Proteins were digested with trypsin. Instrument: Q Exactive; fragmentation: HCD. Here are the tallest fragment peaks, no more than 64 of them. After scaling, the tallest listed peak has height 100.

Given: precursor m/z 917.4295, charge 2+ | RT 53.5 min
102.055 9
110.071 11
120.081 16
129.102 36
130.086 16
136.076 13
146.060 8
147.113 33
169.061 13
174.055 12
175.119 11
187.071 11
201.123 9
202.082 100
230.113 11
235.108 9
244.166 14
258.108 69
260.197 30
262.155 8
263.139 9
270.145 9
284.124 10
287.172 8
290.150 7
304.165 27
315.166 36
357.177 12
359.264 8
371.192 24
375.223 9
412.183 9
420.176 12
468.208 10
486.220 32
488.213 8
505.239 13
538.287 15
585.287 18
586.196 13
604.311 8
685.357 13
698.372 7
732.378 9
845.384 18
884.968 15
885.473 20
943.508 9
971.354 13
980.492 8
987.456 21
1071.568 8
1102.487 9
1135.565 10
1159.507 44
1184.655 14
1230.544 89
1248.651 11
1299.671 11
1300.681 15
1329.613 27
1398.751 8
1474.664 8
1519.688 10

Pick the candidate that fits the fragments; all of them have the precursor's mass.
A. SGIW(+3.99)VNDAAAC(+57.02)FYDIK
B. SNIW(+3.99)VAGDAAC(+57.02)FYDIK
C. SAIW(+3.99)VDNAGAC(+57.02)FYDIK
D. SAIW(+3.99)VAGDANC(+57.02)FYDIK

B, i.e. SNIW(+3.99)VAGDAAC(+57.02)FYDIK. Matches (b and y ions) = 7 for A, 16 for B, 6 for C and 6 for D.

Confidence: probable
Peak annotations: [(147.113, "y(1) +K"), (260.197, "y(2) +I"), (375.223, "y(3) +D"), (538.287, "y(4) +Y"), (685.357, "y(5) +F"), (845.384, "y(6) +C(+57.02)"), (987.456, "y(8) +AA"), (1102.487, "y(9) +D"), (1159.507, "y(10) +G"), (1230.544, "y(11) +A"), (1329.613, "y(12) +V"), (1519.688, "y(13) +W(+3.99)"), (202.082, "b(2) +SN"), (315.166, "b(3) +I"), (505.239, "b(4) +W(+3.99)"), (604.311, "b(5) +V"), (129.102, "y(1)-18"), (130.086, "y(1)-17"), (488.213, "b(4)-17"), (287.172, "a(3)"), (187.071, "int DA"), (258.108, "int DAA"), (262.155, "int W(+3.99)V-28"), (290.150, "int W(+3.99)V"), (304.165, "int IW(+3.99)"), (586.196, "int C(+57.02)FYD"), (120.081, "imm. F"), (136.076, "imm. Y")]